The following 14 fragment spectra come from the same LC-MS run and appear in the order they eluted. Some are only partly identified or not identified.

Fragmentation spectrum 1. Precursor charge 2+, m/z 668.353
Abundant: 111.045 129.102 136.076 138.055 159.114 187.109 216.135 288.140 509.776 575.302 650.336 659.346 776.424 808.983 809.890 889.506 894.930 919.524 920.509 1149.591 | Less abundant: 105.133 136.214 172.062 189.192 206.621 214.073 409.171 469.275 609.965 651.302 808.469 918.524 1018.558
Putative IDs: {"SVMEIKERESK": 0.90}
PTMs: none
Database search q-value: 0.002
Fragment annotation: 575.302 y9^2+, 129.102 y1-18, 659.346 prec-18^2+, 1149.591 y9, 776.424 y6, 187.109 b2, 509.776 y8^2+, 889.506 y7, 216.135 y2-18, 159.114 a2, 1018.558 y8

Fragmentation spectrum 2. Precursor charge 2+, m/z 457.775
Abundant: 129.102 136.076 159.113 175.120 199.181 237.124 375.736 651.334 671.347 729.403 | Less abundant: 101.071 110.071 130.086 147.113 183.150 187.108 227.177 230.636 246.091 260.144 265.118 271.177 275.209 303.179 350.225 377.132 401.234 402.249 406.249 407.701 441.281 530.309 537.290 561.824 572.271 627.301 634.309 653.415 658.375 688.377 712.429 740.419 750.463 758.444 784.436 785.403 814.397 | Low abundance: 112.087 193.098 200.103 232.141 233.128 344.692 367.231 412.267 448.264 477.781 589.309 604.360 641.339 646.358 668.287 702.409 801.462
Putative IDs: {"LIVERER": 0.60}
Fragment annotation: 671.347 y5-17, 199.181 a2, 175.120 y1, 688.377 y5, 401.234 y6^2+, 227.177 b2, 784.436 y6-17, 112.087 imm. R-17, 801.462 y6, 344.692 y5^2+, 589.309 y4

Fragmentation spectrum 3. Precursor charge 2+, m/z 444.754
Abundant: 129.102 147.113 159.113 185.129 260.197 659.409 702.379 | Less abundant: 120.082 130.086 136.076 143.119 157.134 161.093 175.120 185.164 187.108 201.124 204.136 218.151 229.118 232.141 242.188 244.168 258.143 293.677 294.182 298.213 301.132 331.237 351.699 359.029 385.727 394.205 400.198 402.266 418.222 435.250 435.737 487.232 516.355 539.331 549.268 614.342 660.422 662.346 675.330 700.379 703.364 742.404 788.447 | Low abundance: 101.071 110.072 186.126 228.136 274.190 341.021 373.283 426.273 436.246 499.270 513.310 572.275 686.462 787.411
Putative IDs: {"SVYHVVGK": 0.70}
Fragment annotation: 129.102 y1-18, 147.113 y1, 159.113 a2, 130.086 y1-17, 351.699 y6^2+, 400.198 int(VYH), 136.076 imm. Y, 539.331 y5, 187.108 b2, 402.266 y4, 487.232 b4, 204.136 y2, 110.072 imm. H

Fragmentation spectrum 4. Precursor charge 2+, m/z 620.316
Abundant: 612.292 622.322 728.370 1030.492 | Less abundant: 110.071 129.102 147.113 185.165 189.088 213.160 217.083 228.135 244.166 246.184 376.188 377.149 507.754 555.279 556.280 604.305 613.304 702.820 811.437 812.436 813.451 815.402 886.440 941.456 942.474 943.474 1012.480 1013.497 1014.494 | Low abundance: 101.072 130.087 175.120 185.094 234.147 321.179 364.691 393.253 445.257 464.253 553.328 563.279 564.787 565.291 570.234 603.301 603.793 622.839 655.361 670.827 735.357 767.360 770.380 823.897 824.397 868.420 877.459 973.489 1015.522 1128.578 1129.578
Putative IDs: none found

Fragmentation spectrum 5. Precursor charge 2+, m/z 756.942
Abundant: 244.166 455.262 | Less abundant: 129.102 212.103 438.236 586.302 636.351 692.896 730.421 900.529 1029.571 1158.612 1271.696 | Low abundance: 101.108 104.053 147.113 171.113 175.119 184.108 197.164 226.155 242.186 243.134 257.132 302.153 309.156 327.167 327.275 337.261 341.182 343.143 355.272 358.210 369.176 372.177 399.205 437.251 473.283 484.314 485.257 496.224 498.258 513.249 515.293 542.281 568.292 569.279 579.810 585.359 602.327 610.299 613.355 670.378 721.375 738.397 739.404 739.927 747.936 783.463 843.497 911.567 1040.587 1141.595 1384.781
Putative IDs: {"KLIGQSPVMDRLR": 0.50}
Fragment annotation: 636.351 y11^2+, 1158.612 y10, 1271.696 y11, 692.896 y12^2+, 747.936 prec-18^2+, 104.053 imm. M, 355.272 b3, 579.810 y10^2+, 1384.781 y12, 175.119 y1, 242.186 b2, 327.275 a3, 101.108 a1, 1141.595 y10-17, 337.261 b3-18

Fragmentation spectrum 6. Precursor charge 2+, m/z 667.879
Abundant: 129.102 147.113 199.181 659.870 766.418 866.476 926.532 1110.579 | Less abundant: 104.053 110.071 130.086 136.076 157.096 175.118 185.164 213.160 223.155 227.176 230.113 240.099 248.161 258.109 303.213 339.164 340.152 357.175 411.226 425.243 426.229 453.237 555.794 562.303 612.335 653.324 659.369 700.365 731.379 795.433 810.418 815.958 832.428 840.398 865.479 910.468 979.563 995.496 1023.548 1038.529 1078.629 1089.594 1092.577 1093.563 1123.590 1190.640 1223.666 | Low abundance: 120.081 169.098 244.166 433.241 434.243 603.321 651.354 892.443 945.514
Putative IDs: {"LVKENFVAWTK": 0.40}
Fragment annotation: 129.102 y1-18, 147.113 y1, 659.870 prec-17^2+ iso1, 659.369 prec-17^2+, 248.161 y2, 185.164 a2, 130.086 y1-17, 213.160 b2, 434.243 y3, 120.081 imm. F

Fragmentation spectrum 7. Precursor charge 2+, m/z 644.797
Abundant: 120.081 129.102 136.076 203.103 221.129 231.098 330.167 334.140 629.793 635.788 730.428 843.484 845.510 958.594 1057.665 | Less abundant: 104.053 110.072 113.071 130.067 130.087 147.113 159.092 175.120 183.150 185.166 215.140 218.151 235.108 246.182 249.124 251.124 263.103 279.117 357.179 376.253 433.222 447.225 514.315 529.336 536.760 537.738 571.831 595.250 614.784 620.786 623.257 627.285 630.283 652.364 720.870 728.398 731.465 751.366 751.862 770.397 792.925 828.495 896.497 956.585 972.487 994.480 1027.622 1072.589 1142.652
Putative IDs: no peptide assigned

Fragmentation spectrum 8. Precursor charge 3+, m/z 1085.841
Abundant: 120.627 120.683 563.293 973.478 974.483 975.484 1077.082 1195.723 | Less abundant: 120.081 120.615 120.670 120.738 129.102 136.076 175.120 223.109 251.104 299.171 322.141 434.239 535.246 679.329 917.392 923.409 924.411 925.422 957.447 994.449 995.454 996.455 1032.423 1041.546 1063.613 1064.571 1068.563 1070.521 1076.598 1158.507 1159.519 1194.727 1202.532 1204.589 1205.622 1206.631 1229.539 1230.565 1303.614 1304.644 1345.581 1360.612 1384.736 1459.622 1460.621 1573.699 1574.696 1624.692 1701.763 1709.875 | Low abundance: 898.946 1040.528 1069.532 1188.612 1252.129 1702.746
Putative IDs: {"GYSGVAILSKTEPDNVTYGTGIDYMDFEGR": 0.60}
Fragment annotation: 1032.423 y8, 175.120 y1, 1202.532 y10, 136.076 imm. Y, 1206.631 b12, 917.392 y7, 120.081 imm. F, 1624.692 y14, 535.246 b6, 1188.612 b12-18

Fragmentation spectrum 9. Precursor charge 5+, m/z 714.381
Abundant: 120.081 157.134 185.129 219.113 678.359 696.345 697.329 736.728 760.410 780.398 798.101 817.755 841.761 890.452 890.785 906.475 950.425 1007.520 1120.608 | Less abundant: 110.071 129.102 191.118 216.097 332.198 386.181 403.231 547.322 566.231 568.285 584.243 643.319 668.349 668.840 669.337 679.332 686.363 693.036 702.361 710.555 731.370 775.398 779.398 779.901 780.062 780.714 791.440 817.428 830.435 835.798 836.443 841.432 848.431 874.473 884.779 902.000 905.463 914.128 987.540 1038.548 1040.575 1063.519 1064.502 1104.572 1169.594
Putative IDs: no reliable match

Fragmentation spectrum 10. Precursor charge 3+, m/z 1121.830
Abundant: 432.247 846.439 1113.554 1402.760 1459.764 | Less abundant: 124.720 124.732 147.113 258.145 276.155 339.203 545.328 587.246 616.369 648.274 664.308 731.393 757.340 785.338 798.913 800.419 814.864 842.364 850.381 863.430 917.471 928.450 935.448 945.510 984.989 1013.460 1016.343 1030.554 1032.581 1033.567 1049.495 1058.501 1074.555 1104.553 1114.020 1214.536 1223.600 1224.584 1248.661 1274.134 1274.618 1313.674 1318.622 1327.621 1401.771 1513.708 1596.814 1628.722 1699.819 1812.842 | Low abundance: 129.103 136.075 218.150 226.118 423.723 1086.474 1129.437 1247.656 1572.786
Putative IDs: {"YDEDNTYDITQNVDDMLDEEVPMTEQIK": 0.90}
PTMs: none
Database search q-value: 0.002
Fragment annotation: 846.439 y7, 945.510 y8, 1318.622 y11, 1074.555 y9, 1016.343 b8, 147.113 y1, 1129.437 b9, 423.723 y7^2+, 136.075 imm. Y, 129.103 y1-18
Probable second peptide in the scan: AGFGWEHGPFQIWDAIGVEK (2+, m/z 1122.55): 276.155 y2, 432.247 y4, 545.328 y5, 616.369 y6, 648.274 b6, 731.393 y7, 785.338 b7, 842.364 b8, 917.471 y8, 1030.554 y9, 1086.474 b10, 1214.536 b11, 1327.621 b12, 1459.764 y13, 1513.708 b13, 1596.814 y14, 1628.722 b14, 1812.842 b16

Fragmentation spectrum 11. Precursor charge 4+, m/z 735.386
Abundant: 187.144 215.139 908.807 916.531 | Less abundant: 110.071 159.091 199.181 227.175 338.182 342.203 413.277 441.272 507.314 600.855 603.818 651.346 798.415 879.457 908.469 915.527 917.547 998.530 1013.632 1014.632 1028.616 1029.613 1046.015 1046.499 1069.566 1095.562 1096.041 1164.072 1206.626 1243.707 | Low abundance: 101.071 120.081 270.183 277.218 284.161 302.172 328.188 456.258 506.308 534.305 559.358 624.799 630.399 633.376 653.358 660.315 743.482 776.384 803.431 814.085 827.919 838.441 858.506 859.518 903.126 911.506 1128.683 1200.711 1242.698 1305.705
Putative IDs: no peptide assigned
Seems to contain ions of: LLDVIGDLALTGIR (2+, m/z 734.94): 227.175 b2, 342.203 b3, 441.272 b4, 559.358 y5, 743.482 y7, 858.506 y8, 915.527 y9, 1028.616 y10, 1242.698 y12

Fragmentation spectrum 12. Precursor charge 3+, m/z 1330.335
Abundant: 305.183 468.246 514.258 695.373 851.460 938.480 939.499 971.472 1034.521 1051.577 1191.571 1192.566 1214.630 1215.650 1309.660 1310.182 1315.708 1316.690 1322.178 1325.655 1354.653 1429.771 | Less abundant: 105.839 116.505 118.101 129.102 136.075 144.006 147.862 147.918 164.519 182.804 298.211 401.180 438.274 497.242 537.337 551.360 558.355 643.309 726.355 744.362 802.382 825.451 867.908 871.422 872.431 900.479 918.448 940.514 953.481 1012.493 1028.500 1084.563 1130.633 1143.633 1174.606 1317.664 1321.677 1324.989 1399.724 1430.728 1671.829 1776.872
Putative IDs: unassigned

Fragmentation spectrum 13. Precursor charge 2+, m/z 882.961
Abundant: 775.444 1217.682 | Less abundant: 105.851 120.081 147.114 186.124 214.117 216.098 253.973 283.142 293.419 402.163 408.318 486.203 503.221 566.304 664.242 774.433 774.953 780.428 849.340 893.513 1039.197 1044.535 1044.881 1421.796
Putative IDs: no reliable match

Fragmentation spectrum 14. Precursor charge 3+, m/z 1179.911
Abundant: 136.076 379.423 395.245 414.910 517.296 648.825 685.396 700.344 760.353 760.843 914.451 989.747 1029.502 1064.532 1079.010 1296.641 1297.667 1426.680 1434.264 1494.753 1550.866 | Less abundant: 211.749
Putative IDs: {"TSFSVDAETLDQATAYVLSIEPAVDNDPAPATTK": 0.60}
Fragment annotation: 1296.641 y13, 685.396 y7, 648.825 y13^2+, 914.451 y9, 136.076 imm. Y, 517.296 y5, 1029.502 y10

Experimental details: The study covers Cellulophaga lytica and Pseudosulfitobacter pseudonitzschiae. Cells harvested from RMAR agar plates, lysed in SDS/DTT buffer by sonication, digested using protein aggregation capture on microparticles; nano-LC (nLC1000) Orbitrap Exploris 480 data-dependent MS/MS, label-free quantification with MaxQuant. The digest was prepared with trypsin. Tandem mass spectra were obtained on Orbitrap Exploris 480 by means of HCD fragmentation.